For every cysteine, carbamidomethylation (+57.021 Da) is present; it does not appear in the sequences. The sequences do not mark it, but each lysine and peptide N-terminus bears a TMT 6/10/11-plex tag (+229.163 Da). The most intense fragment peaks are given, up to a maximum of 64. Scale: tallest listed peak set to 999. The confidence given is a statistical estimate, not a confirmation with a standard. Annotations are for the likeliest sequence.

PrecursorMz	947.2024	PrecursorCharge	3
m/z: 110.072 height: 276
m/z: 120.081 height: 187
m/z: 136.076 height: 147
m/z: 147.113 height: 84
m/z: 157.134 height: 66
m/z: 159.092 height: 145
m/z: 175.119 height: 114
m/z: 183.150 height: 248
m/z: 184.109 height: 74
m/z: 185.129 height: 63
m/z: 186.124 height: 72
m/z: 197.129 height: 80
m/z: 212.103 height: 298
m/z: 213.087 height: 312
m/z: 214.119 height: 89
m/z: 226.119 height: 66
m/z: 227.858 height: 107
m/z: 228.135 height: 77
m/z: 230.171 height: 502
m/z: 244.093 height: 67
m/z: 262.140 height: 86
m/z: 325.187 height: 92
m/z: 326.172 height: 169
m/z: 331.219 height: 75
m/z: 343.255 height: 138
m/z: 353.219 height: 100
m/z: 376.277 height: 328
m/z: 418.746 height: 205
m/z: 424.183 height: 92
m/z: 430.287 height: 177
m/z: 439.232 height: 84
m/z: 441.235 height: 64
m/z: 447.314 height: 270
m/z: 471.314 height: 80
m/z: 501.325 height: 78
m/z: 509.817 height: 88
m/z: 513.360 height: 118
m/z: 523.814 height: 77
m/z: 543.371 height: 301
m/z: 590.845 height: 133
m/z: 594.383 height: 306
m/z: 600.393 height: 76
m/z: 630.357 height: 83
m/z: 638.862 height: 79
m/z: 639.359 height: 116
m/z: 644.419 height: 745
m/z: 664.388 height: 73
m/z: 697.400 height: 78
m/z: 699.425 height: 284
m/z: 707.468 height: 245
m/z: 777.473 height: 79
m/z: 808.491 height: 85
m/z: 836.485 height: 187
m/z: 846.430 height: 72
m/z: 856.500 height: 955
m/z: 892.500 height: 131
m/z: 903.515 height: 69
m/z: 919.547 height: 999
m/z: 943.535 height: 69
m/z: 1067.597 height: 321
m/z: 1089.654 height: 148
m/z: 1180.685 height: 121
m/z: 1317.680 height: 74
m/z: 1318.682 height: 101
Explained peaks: 376.277 y1 +K, 447.314 y2 +A, 594.383 y3 +F, 707.468 y4 +I, 919.547 y6 +PD, 1089.654 y8 +GI, 331.219 b1 +T, 430.287 b2 +V, 543.371 b3 +I, 644.419 b4 +T, 856.500 b6 +PD, 1067.597 b8 +PN, 1180.685 b9 +I, 184.109 int. PN-CO, 186.124 int. NV-CO, 212.103 int. PN, 213.087 int. PD, 214.119 int. NV, 228.135 int. NI, 325.187 int. PNI, 326.172 int. IPD, 424.183 int. PDPN, 439.232 int. PNIN, 120.081 imm F, 230.171 whole tag
Ranking:
* TVITPDPNINVDEIGIPDIFAK: firm
Calculated mass: 2838.5785 Da
Matched intensity: 62%
Backbone bonds with an ion: 13 of 21
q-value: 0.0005
Source protein: DNA-directed RNA polymerase I subunit RPA1 (RpI1, P91875)
Residues: 425-446
Measured neutral mass: 2838.585 Da
Order not fixed by the main ion series: P5-D6, P7-N8, N10-I14, G15-I16, P17-D18

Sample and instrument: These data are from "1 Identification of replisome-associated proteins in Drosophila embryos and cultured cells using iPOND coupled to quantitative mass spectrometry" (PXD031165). The sample is from Drosophila melanogaster. Sample conditions: extract: iPOND streptavidin pull-down of EdU-labelled nascent chromatin; multiplexed conditions: EdU pulse and thymidine chase replicates. The proteins had been digested by trypsin. The fragmentation method was HCD.